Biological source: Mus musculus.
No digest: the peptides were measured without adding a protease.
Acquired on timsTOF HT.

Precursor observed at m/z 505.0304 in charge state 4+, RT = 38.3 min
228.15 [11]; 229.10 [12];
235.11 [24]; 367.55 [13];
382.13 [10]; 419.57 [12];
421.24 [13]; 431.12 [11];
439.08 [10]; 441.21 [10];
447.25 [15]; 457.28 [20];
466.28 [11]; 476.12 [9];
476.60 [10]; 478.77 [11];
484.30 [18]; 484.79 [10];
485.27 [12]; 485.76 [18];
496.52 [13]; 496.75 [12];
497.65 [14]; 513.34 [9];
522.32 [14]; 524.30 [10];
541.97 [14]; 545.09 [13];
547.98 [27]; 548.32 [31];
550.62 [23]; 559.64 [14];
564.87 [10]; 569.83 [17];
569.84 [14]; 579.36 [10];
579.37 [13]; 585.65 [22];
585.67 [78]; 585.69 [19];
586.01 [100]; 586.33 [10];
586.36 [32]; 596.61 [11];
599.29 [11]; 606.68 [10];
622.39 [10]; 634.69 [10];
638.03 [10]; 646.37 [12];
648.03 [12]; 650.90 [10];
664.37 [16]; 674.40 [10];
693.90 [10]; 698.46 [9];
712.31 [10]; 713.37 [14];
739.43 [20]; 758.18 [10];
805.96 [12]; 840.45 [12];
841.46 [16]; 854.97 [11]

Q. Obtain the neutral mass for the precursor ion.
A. That works out to 2016.092 Da: (m/z − 1.00728) × 4.

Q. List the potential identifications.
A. DFLARFEGLKKISAYMK [0.99]

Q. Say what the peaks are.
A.
- y(15)^3 iso1, 586.01
- y(15)^3, 585.67
- y(14)^3, 547.98
- a(2), 235.11
- y(10)^2, 569.84
- y(7), 840.45
- y(5), 599.29
- y(16)^3, 634.69
- y(13)^3, 524.30
- y(3), 441.21
- y(8)^2, 484.79